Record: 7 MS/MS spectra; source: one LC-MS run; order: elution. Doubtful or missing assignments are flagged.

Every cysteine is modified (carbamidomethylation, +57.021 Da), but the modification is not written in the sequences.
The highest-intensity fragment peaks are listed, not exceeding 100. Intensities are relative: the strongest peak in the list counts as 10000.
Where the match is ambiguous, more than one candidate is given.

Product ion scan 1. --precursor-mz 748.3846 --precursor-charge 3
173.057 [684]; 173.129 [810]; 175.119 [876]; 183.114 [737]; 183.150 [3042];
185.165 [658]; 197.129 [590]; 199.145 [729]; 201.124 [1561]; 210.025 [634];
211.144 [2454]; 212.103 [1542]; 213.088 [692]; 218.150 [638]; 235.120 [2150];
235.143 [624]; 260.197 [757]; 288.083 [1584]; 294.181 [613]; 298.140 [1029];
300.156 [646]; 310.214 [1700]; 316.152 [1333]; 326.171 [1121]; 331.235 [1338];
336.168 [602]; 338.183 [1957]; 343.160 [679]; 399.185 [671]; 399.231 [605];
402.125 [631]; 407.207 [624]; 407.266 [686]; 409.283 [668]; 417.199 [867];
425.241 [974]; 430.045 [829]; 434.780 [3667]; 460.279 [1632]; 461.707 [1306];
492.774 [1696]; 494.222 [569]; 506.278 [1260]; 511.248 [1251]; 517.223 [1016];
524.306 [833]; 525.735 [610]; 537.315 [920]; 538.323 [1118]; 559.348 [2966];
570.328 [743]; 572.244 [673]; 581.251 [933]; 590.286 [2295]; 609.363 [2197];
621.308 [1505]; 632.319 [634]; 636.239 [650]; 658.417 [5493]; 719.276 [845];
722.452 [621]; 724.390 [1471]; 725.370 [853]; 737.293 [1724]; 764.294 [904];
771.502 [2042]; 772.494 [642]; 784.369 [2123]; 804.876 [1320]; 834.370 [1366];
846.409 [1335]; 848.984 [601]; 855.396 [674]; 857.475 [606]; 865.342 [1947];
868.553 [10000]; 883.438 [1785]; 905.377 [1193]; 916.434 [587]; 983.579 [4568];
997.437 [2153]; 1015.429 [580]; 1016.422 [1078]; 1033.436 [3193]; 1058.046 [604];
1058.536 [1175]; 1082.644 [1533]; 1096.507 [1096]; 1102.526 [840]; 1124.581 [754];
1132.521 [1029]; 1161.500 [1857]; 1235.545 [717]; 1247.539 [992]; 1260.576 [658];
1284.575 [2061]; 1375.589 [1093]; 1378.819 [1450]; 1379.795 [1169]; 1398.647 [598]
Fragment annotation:
y2	260.197
y3	331.235
y4	460.279
y5	559.348
y6	658.417
y7	771.502
y8	868.553
y8 2+	434.780
y9	983.579
y10	1082.644
y13	1378.819
y16 2+	857.475
y20 2+	1058.046
b8	764.294
b9	865.342
b11	1033.436
b11 2+	517.223
b12	1161.500
b12 2+	581.251
b13	1260.576
b14	1375.589
y16-NH3 2+	848.984
b11-H2O	1015.429
b11-NH3	1016.422
b12-H2O 2+	572.244
b16-H2O 2+	784.369
b18-H2O 2+	883.438
N(+0.98)G internal	173.057
PI-CO internal	183.150
VV internal	199.145
PI internal	211.144
NP internal	212.103
DP internal	213.088
PH internal	235.120
N(+0.98)GD internal	288.083
VEA internal	300.156
PIV internal	310.214
DPI internal	326.171
PHT internal	336.168
QVD internal	343.160
N(+0.98)GDN internal	402.125
HTPA internal	407.207
PIVV internal	409.283
VDPI internal	425.241
PIVVE internal	538.323
PIVVEA internal	609.363
PHTPAQ internal	632.319
Likeliest peptide: GAN(+0.98)GDNPHTPAQVDPIVVEAIK - more likely than not, 80%; GANGDN(+0.98)PHTPAQVDPIVVEAIK - less likely, 10%
Positional isomers that this scan does not fully resolve.
Taxon: Gibberella zeae

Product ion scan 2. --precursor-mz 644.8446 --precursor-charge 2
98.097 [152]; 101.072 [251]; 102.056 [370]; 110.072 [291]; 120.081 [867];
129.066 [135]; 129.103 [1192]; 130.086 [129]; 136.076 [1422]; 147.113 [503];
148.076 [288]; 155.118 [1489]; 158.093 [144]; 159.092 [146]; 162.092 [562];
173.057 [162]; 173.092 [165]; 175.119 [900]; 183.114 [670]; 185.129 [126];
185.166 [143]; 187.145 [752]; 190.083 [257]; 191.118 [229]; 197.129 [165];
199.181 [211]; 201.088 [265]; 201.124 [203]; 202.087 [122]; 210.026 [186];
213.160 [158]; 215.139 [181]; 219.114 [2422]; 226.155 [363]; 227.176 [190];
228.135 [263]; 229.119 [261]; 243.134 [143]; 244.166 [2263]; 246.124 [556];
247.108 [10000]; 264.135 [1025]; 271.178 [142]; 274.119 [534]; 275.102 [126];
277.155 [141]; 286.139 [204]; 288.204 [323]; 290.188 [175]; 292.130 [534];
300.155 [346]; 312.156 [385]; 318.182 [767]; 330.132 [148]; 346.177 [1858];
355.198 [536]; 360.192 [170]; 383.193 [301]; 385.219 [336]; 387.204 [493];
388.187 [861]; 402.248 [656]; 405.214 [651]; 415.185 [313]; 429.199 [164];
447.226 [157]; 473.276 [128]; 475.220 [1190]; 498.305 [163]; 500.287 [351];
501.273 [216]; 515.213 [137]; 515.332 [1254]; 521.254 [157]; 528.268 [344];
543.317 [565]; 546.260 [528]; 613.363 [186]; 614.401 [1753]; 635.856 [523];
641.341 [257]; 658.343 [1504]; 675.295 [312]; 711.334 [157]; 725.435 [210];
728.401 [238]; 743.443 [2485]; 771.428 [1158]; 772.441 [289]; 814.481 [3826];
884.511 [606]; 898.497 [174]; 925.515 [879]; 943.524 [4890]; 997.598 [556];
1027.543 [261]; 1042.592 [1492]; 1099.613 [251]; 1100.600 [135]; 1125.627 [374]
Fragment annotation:
y1	175.119
y2	288.204
y3	402.248
y4	515.332
y5	614.401
y6	743.443
y7	814.481
y8	943.524
y9	1042.592
y10	1099.613
b2	247.108
b3	346.177
b4	475.220
b5	546.260
b6	675.295
y1-NH3	158.093
y2-NH3	271.178
y3-NH3	385.219
y4-NH3	498.305
y6-H2O	725.435
y8-H2O	925.515
a1	162.092
a2	219.114
a3	318.182
a4	447.226
EA-CO internal	173.092
VI-CO internal	185.166
EA internal	201.088
VE-CO internal	201.124
VI internal	213.160
IN internal	228.135
VE internal	229.119
GVE internal	286.139
VEA internal	300.155
EAE internal	330.132
VEAE internal	429.199
immonium E	102.056
immonium Y	136.076
Likeliest peptide: (+26.02)-YGVEAEVINLR - highly likely, 90%
Modified residues: an acetaldehyde adduct on the N-terminus
Backbone bonds with an ion: 10 of 10
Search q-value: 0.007

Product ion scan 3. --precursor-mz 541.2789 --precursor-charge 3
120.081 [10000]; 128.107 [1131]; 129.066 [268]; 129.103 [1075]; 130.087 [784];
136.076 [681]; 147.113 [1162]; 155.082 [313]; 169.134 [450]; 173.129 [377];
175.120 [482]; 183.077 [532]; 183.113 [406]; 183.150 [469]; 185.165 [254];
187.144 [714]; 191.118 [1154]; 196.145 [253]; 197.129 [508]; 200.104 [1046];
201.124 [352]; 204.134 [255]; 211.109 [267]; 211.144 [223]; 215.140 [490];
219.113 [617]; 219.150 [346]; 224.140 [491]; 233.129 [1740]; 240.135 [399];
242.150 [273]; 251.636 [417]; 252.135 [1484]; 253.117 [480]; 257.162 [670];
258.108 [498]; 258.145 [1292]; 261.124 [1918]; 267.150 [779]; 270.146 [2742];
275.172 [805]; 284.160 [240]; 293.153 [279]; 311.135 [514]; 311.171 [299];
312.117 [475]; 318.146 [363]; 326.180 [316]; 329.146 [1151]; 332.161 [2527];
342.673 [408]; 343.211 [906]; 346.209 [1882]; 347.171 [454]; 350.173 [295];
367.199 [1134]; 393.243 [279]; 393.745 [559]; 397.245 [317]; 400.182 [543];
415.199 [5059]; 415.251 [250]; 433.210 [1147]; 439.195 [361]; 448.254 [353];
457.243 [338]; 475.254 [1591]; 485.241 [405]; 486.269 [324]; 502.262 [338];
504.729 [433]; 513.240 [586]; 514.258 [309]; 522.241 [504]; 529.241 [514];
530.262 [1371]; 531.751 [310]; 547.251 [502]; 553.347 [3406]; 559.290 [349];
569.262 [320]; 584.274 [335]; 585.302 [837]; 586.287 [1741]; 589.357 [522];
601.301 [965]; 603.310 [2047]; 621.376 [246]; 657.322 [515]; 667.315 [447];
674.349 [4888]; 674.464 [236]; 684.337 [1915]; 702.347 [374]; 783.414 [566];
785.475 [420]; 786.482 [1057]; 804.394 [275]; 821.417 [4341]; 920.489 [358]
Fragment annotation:
y1	147.113
y2	275.172
y3	346.209
y4	475.254
y5	603.310
y6	674.349
y7	821.417
y8	920.489
b2	270.146
b3	367.199
b4	530.262
b5	601.301
b6	702.347
y1-H2O	129.103
y1-NH3	130.087
y2-H2O	257.162
y2-NH3	258.145
y4-H2O	457.243
y5-H2O	585.302
y5-NH3	586.287
y5-H2O 2+	293.153
y6-NH3	657.322
y7-NH3	804.394
y9-H2O 2+	502.262
b2-H2O	252.135
b2-NH3	253.117
b3-NH3	350.173
b4-NH3	513.240
b5-NH3	584.274
b6-H2O	684.337
a1	128.107
a2	242.150
TV-CO internal	173.129
TV-H2O internal	183.113
FA-CO internal	191.118
AQ internal	200.104
TV internal	201.124
FA internal	219.113
PY-CO internal	233.129
QE internal	258.108
PY internal	261.124
AQE-H2O internal	311.135
AQE internal	329.146
PYA internal	332.161
FAQ internal	347.171
AQEA internal	400.182
PYAT internal	433.210
immonium F	120.081
immonium Y	136.076
Likeliest peptide: (+42.01)-LNPYATVFAQEAQK - more likely than not, 80%; something else - less likely, 20%

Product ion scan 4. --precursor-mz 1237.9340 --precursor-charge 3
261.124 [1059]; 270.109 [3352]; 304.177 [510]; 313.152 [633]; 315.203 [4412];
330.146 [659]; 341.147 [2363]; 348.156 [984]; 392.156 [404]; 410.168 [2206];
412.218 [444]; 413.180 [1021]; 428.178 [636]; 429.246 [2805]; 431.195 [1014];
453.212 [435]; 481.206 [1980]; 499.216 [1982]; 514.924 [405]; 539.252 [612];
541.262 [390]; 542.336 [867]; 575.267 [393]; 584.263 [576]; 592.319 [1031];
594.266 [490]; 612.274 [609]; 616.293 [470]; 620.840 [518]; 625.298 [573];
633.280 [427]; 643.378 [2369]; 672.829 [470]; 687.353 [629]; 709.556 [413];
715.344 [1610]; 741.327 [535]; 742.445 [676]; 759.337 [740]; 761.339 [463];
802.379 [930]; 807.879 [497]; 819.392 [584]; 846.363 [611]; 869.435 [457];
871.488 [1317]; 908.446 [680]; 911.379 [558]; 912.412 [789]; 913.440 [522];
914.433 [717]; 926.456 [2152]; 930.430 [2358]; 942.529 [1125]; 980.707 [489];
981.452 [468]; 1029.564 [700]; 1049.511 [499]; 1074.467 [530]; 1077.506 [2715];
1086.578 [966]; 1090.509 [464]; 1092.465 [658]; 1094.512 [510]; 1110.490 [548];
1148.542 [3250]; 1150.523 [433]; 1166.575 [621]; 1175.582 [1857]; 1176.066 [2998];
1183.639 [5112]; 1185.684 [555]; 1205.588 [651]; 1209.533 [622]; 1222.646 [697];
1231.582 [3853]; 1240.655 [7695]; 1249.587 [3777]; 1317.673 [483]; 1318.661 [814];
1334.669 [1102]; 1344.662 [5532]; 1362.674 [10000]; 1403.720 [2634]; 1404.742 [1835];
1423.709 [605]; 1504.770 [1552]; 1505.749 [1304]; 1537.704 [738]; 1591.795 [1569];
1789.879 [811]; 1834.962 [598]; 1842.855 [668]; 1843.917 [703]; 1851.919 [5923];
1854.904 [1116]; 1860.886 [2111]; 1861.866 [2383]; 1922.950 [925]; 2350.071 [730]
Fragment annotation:
y3	315.203
y4	429.246
y5	542.336
y6	643.378
y7	742.445
y8	871.488
y9	942.529
y10	1029.564
y11	1086.578
y12	1183.639
y12 2+	592.319
y13	1240.655
y13 2+	620.840
y14	1403.720
y15	1504.770
y16	1591.795
y18	1851.919
y18 2+	926.456
y19	1922.950
y24 2+	1175.582
b6	715.344
b7	802.379
b8	930.430
b9	1077.506
b9 2+	539.252
b10	1148.542
b11	1249.587
b11 2+	625.298
b12	1362.674
b18	1860.886
y4-NH3	412.218
y13-H2O	1222.646
y17-NH3 2+	869.435
y24-H2O 2+	1166.575
b3-H2O	304.177
b8-H2O	912.412
b11-H2O	1231.582
b11-H2O 2+	616.293
b12-H2O	1344.662
b12-H2O 2+	672.829
b15-NH3 2+	807.879
b18-H2O	1842.855
a9	1049.511
a12	1334.669
PY internal	261.124
PGD internal	270.109
PGSA internal	313.152
PYS-H2O internal	330.146
PGDA internal	341.147
PYS internal	348.156
PGDAS internal	428.178
PGDASA internal	499.216
PGSAEV internal	541.262
Likeliest peptide: HIASYE(+14.02)SQFATLPGDASAPYSTYGPGSAEVTLNPAK - highly likely, 85%; something else - less likely, 15%
Modified residues: methylation on E6
Backbone bonds with an ion: 23 of 35
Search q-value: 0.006
Taxon: Gibberella zeae

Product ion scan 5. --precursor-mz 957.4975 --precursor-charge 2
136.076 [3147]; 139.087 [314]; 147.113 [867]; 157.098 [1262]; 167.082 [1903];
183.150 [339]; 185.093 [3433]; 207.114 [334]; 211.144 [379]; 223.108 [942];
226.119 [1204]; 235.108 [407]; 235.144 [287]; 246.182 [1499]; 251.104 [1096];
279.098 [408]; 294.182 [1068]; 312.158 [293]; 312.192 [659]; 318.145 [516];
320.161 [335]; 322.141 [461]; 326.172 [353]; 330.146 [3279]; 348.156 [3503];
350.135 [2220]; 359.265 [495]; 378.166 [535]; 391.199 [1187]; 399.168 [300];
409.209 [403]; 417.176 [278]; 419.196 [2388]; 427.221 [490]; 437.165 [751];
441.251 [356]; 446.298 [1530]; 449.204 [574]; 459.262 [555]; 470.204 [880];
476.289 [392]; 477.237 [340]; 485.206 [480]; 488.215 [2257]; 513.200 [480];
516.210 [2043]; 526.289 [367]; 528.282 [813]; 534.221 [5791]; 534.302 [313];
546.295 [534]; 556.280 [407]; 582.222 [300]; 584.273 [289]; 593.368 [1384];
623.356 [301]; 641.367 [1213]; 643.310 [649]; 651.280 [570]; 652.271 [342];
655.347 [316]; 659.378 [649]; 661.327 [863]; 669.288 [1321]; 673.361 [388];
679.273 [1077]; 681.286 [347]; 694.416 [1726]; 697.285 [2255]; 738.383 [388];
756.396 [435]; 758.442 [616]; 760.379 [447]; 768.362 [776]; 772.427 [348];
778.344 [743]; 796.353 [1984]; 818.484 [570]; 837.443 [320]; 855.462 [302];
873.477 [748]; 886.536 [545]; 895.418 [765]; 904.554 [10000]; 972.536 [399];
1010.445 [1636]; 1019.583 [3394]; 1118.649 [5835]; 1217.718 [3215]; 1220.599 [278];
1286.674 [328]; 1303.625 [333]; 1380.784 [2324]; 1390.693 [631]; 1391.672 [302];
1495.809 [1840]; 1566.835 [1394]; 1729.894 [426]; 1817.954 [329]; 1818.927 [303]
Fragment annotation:
y1	147.113
y2	246.182
y3	359.265
y4	446.298
y5	593.368
y6	694.416
y8	904.554
y9	1019.583
y10	1118.649
y11	1217.718
y12	1380.784
y13	1495.809
y14	1566.835
b2	185.093
b3	348.156
b4	419.196
b5	534.221
b6	697.285
b7	796.353
b8	895.418
b9	1010.445
y8-H2O	886.536
b2-H2O	167.082
b3-H2O	330.146
b5-H2O	516.210
b6-H2O	679.273
b7-H2O	778.344
b12-H2O	1303.625
a2	157.098
a3	320.161
a4	391.199
a6	669.288
a7	768.362
PL-CO internal	183.150
YA-CO internal	207.114
PL internal	211.144
SY-CO internal	223.108
YA internal	235.108
SY internal	251.104
DY internal	279.098
PLT-H2O internal	294.182
VDP internal	312.158
PLT internal	312.192
SYA internal	322.141
DPL internal	326.172
YAD internal	350.135
DYV internal	378.166
DPLT internal	427.221
SYAD internal	437.165
ADYV internal	449.204
PLTF internal	459.262
DYVV internal	477.237
YADY internal	513.200
PLTFS internal	546.295
PLTFSI internal	659.378
immonium Y	136.076
Likeliest peptide: PSYADYVVDPLTFSIVK - almost certain, 99%
Modified residues: none
Backbone bonds with an ion: 14 of 16
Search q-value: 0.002
Taxon: Gibberella zeae

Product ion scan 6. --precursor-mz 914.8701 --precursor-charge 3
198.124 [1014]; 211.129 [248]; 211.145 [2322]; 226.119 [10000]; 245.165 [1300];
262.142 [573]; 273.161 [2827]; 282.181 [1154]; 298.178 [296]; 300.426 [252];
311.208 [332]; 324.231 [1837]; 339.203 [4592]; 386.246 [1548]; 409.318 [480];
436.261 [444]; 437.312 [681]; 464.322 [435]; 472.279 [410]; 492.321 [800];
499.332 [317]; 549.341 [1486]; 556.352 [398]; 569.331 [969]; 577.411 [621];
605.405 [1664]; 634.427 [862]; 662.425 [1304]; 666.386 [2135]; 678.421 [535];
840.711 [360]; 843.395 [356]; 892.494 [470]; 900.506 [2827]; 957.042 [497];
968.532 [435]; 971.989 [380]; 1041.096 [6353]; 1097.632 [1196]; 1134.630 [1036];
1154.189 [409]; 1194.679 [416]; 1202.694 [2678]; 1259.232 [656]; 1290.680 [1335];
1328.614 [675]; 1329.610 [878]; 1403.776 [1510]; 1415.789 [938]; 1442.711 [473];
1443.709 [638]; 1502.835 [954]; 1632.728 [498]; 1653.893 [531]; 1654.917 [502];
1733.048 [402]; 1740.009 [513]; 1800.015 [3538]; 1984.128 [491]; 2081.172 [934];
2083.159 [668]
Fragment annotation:
y2	262.142
y4	472.279
y5	569.331
y6	666.386
y8	892.494
y12	1290.680
y13	1403.776
y14	1502.835
y17	1800.015
y17 2+	900.506
y18 2+	957.042
y19	1984.128
y20	2081.172
y20 2+	1041.096
y21 2+	1097.632
y22 2+	1154.189
y23 2+	1202.694
y24 2+	1259.232
b2	226.119
b3	339.203
b4	436.261
b5	549.341
b6	662.425
a2	198.124
a3	311.208
a6	634.427
LP internal	211.145
LPA internal	282.181
LPS internal	298.178
LPI internal	324.231
LPIL internal	437.312
PILPA internal	492.321
PILPAL internal	605.405
Likeliest peptide: PQLPILPALPSLVLGQGRPEPPPLDK - almost certain, 99%
Modified residues: none
Backbone bonds with an ion: 16 of 25
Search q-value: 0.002
Taxon: Gibberella zeae

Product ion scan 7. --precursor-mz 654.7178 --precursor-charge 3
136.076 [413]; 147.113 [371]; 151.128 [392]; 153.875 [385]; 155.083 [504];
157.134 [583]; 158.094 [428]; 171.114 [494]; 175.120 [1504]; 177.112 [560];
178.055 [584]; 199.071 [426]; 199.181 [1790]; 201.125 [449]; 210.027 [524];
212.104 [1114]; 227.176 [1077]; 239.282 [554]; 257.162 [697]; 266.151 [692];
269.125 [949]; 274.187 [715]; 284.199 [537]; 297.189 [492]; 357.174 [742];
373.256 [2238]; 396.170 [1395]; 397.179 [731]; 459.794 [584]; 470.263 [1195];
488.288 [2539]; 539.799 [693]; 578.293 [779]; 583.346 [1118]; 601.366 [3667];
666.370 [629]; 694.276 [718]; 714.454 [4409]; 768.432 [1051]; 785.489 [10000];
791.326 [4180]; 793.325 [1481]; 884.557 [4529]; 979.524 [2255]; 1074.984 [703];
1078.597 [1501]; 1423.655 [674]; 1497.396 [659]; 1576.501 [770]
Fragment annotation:
y1	175.120
y2	274.187
y3	373.256
y4	488.288
y5	601.366
y6	714.454
y7	785.489
y8	884.557
b2	227.176
b4	470.263
b5	583.346
b8	768.432
b10	979.524
b11	1078.597
y1-NH3	158.094
y2-NH3	257.162
a2	199.181
GP internal	155.083
VA internal	171.114
PN internal	212.104
GPN internal	269.125
VAL internal	284.199
Likeliest peptide: ILQN(+0.98)LAGGPNVVALLDVVR - highly likely, 95%; ILQ(+0.98)NLAGGPNVVALLDVVR - less likely, 5%
Positional isomers that this scan does not fully resolve.
Modified residues: deamidation on N4
Backbone bonds with an ion: 13 of 18

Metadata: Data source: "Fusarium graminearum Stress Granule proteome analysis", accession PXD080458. The material is from Fusarium graminearum. The study characterises heat shock-induced stress granule-like structures in the wheat pathogen Fusarium graminearum, using purification followed by RNA-seq and proteomics. Proteins in the stress granule-enriched fraction were compared with whole-cell lysate under heat shock to find putative stress granule components, such as the mRNA export factor FgYra1. Conditions of this sample: extract: stress granule-enriched fraction. Enzymatic digestion was performed using trypsin. The instrument used was Q Exactive.